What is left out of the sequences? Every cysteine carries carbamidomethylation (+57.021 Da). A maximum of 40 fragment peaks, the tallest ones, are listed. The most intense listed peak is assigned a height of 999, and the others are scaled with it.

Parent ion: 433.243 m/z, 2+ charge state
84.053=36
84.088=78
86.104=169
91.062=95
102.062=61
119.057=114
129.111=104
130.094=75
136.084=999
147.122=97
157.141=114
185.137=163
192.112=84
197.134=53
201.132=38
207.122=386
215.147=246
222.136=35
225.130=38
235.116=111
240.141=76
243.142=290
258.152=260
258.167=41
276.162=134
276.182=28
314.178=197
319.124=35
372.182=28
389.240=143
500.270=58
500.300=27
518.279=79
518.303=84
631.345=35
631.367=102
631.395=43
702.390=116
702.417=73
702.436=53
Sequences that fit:
  YAIEIEK (confidence 0.80)
  other (confidence 0.20)
Measured neutral mass: 864.471 Da
What each peak is:
y3 389.240
y4-H2O 500.270
y4 518.279
y5 631.367
y6 702.390

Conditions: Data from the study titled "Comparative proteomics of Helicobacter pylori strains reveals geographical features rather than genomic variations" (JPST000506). Experimental condition: organism: Helicobacter pylori. The protease used was trypsin.